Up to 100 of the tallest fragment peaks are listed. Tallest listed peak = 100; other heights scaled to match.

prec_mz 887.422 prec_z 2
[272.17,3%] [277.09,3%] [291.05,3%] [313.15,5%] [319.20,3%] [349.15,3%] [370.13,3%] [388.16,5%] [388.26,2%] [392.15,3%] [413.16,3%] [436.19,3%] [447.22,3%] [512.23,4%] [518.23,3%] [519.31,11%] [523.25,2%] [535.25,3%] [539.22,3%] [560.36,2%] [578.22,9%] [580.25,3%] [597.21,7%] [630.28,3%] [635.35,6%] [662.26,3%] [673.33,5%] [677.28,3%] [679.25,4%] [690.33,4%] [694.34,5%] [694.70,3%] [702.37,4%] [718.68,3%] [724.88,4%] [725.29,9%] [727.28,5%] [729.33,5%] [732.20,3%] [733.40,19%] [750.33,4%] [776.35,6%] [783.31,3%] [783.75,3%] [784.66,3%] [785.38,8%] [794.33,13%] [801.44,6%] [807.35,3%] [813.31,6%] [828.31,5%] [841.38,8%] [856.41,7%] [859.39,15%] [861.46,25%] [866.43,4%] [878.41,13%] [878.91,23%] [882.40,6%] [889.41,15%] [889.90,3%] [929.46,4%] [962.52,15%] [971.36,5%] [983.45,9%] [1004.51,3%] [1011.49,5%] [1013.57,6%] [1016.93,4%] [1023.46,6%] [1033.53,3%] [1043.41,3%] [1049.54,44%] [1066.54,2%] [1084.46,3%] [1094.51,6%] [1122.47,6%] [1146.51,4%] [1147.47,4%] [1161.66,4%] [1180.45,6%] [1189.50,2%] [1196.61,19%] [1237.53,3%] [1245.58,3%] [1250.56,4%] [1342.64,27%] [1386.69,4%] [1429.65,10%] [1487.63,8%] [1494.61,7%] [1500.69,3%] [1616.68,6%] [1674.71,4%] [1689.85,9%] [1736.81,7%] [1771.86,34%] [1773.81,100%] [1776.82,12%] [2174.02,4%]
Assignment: GENSW(+3.99)FSTQVDTVATK, strong
Chemical formula: C76H116N20O29 | Matched intensity: 42% | Bonds covered: 8 of 15 | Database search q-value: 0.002 | Protein: Amino acid transporter heavy chain SLC3A2 (SLC3A2, P08195) | Residues: 314-329 | Observed mass: 1772.829 Da | Order taken from the database: G1-S4, V10-D11, T12-V13, A14-K16
Explained peaks:
319.20,y3
370.13,b4-H2O
392.15,int. NSW(+3.99)
519.31,y5
539.22,int. NSW(+3.99)F
578.22,b5
725.29,b6
733.40,y7
785.38,y14-H2O 2+
861.46,y8
878.41,prec-H2O 2+
878.91,prec-NH3 2+
962.52,y9
1049.54,y10
1122.47,b10-H2O
1196.61,y11
1237.53,b11-H2O
1386.69,y12
1773.81,prec

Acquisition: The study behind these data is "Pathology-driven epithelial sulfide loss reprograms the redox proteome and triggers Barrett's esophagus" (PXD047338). The sample was obtained from Homo sapiens. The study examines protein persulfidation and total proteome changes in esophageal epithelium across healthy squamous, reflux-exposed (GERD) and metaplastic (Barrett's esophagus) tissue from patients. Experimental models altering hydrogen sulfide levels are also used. Sample details: material: esophageal biopsy. Peptides were generated by digestion with trypsin. Acquisition instrument: timsTOF Pro 2.